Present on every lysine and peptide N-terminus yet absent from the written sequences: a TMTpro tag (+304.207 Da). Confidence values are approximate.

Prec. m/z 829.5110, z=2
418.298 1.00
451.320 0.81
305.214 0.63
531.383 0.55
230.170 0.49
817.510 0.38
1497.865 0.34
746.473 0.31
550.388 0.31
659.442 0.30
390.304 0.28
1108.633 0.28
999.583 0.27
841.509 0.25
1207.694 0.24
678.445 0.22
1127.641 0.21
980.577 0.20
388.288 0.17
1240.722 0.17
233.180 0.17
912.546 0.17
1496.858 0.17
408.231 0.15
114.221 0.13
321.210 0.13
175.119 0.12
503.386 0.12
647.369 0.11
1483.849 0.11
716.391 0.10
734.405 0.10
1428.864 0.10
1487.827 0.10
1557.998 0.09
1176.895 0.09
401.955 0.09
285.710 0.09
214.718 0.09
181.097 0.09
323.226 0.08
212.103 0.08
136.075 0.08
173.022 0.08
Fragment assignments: 451.32 y1+, 550.39 y2+, 678.45 y3+, 841.51 y4+, 912.55 y5+, 999.58 y6+, 1127.64 y7+, 1240.72 y8+, 418.30 b1+, 531.38 b2+, 659.44 b3+, 746.47 b4+, 817.51 b5+, 980.58 b6+, 1108.63 b7+, 1207.69 b8+, 390.30 a1+, 503.39 a2+, 136.08 immonium Y, 305.21 intact tag
Ranking:
  LIQSAYQVK: 99%
PTMs: only the fixed ones
Chemical formula: C64[13C]14H130N14[15N]4O20
Calculated monoisotopic mass: 1657.0060 Da
Mass error: +0.9 ppm
Share of listed intensity explained: 68%
Backbone bonds with an ion: 8 of 8
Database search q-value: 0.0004
Protein: Ecotropic viral integration site 5 protein (Evi5, P97366)
Position in protein: 394-402
Organism: Mus musculus
Precursor neutral mass: 1657.007 Da
Order not shown by the fragments: none

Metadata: The material is from Mus musculus. Experimental condition: strain: C57BL/6J; genotype: wild type; mixed in run: ages 6, 15, 24 and 30 months. Peptides were generated by digestion with trypsin. Acquisition instrument: Orbitrap Fusion Lumos.